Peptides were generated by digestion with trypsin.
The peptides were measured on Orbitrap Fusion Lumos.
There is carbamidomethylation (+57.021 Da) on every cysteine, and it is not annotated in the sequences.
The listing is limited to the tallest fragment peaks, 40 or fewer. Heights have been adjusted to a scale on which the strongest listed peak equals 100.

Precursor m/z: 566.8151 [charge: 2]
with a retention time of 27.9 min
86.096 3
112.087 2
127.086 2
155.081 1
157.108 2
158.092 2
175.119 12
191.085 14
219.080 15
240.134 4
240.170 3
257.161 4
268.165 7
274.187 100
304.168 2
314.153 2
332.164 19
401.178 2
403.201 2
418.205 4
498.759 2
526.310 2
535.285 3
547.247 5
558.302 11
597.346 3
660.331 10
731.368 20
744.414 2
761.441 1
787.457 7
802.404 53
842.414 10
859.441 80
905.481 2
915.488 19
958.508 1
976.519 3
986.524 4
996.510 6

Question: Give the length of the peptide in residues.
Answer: Residue count: 10.

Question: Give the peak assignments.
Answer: y1 175.119 | y2 274.187 | y8 905.481 | y9 976.519 | b5 526.310 | b6 597.346 | b7 744.414 | b8 859.441 | b9 958.508 | y1-18 157.108 | y1-17 158.092 | y2-17 257.161 | b8-17 842.414 | parent-17^2 558.302 | Imm-L/I 86.096 | Imm-R-17 112.087

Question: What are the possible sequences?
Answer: RANAIAFDVR (99%)
Apparently also in the isolation window: M(ox)AIAALENER (2+, m/z 567.28): b2 219.080 | b3 332.164 | b4 403.201 | y3 418.205 | y4 547.247 | y5 660.331 | y6 731.368 | y7 802.404 | y8 915.488 | y9 986.524